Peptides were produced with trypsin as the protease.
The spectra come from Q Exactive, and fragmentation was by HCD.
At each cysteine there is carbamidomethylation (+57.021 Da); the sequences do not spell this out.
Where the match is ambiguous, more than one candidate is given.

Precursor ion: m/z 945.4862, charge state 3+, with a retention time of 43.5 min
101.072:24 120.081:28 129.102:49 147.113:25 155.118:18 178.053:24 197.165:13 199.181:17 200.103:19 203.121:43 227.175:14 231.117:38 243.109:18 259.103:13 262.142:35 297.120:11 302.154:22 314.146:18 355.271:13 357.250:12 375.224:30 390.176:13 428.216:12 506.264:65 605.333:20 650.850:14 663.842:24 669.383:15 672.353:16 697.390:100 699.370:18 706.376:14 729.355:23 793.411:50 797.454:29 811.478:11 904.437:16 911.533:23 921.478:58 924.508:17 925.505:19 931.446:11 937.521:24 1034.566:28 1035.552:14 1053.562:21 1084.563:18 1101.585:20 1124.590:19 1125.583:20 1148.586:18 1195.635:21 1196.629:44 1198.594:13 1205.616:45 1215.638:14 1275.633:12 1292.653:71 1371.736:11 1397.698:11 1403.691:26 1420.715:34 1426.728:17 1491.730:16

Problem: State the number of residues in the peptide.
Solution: 25 residues long.

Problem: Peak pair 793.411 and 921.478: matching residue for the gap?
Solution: Difference 128.067, in line with glutamine (Q) (residue mass 128.059).

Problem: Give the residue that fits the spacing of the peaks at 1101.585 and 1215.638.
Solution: Peak-to-peak difference 114.053; matches asparagine (N), residue mass 114.043.

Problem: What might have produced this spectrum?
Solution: KILENAQR[Deamidated]FNQAQSGNIQSTVMLDK (confidence 0.90)

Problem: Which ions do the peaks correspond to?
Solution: 147.113 y1, 262.142 y2, 375.224 y3, 506.264 y4, 605.333 y5, 706.376 y6, 793.411 y7, 921.478 y8, 1034.566 y9, 1148.586 y10, 1205.616 y11, 1292.653 y12, 1420.715 y13, 1491.730 y14, 355.271 b3, 669.383 b6, 797.454 b7, 1101.585 b9, 1215.638 b10, 672.353 b11²⁺, 129.102 y1-H2O, 904.437 y8-NH3, 1275.633 y12-NH3, 1403.691 y13-NH3, 937.521 b8-NH3, 1084.563 b9-NH3, 663.842 b11-NH3²⁺, 1397.698 b12-NH3, 699.370 b12-NH3²⁺, 199.181 internal IL-CO, 200.103 internal AQ, 203.121 internal VM-CO, 227.175 internal IL, 231.117 internal VM, 243.109 internal NQ, 259.103 internal SGN, 314.146 internal NAQ, 390.176 internal FNQ, 428.216 internal LENA, 101.072 imm Q, 120.081 imm F

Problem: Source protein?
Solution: Signal transducer and activator of transcription 1-alpha/beta (STAT1, P42224), residues 114 to 138.

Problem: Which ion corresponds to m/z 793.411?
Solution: The ion at m/z 793.411 is y7, corresponding to the last 7 residues (STVMLDK), charge 1+.

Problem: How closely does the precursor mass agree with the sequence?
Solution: From the calculated m/z, 945.4870, an error of -0.9 ppm follows.